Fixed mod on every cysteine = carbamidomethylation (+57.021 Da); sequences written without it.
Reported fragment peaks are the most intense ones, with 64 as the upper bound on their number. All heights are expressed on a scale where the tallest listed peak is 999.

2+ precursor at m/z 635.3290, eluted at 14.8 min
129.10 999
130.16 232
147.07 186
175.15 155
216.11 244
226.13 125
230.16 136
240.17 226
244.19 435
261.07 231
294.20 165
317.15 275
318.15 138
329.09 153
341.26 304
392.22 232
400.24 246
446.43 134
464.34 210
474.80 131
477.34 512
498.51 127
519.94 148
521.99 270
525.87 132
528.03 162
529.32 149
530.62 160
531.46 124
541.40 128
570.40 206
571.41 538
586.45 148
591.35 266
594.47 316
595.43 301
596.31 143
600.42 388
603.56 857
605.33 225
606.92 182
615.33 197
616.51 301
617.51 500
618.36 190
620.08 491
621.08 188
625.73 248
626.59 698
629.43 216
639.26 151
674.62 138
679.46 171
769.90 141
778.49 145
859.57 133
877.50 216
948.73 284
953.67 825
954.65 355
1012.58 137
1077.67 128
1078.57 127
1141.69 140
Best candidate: KEAYVSQAVM(ox)K
Confidence in the match: 99%
Molecular formula: C55H92N14O18S
Calculated mass: 1268.6435 Da
Precursor error: -0.0 ppm
Backbone bonds with an ion: 9 of 10
Protein match: Mago nashi family protein 2, putative (TGME49_267420, S8EYX3)
Location: 104-114
Protein's organism: Toxoplasma gondii
Stretches of unproven order: S6-Q7
Labelled peaks:
129.10,y1-H2O
626.59,p-H2O^2
571.41,y10^2
591.35,b5
240.17,b2-H2O
877.50,b8
464.34,y4
147.07,y1
679.46,y6
294.20,y2
329.09,b3
778.49,y7
1141.69,y10
1012.58,y9
230.16,a2
859.57,b8-H2O

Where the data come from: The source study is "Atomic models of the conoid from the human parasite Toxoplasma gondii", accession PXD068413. Organism: Toxoplasma gondii. Digestion: trypsin. Acquisition was done on Orbitrap Eclipse. Fragment m/z values are accurate only to about 0.5.